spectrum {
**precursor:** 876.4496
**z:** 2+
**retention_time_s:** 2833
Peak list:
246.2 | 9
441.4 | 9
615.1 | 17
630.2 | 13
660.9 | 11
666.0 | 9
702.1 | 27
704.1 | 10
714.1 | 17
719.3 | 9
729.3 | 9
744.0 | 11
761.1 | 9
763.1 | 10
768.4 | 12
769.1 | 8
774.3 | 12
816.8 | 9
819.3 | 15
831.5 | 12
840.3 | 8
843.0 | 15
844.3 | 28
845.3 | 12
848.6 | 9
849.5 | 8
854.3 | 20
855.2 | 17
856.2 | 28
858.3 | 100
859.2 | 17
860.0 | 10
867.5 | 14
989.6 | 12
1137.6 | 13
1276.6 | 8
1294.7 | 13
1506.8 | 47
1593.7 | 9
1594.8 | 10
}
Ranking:
#1 [TMT6plex]-QQEGFK[Acetyl]GTFPDAR (0.90)
Mods: a TMT 6/10/11-plex tag on the N-terminus and acetylation on K6
Calculated monoisotopic mass: 1750.8841 Da
Mass error: +0.3 ppm
Matched intensity: 23%
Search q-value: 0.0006
From protein: Non-POU domain-containing octamer-binding protein (NONO, Q15233)
Protein positions: 366-378
Taxon: Homo sapiens
Order not shown by the fragments: Q1-E3, G4-F5, G7-F9, P10-D11, A12-R13
Explained peaks:
y_2 246.2
y_10 1137.6
b_3 615.1
b_5 819.3
b_6 989.6
b_9 1294.7
b_11 1506.8
b_9-H2O 1276.6
parent-H2O^2 867.5

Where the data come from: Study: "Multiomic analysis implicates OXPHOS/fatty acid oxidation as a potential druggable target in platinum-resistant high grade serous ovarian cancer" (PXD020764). Derived from Homo sapiens. Cell lysates digested, acetyl-lysine peptides enriched with an antibody, TMT-10plex labelled with a pooled bridge channel, analysed by LC-MS/MS on an Orbitrap Fusion. Sample conditions: material: cells; health: high grade serous ovarian cancer; extract: acetyl-lysine peptide enrichment (acetylome); multiplexed conditions: cell line pairs (platinum-sensitive and resistant), carboplatin 8 h, 24 h or vehicle, plus bridge channel. Enzymatic digestion was performed using trypsin. These are CID spectra acquired on Orbitrap Fusion. Fragment tolerance: 0.5 m/z.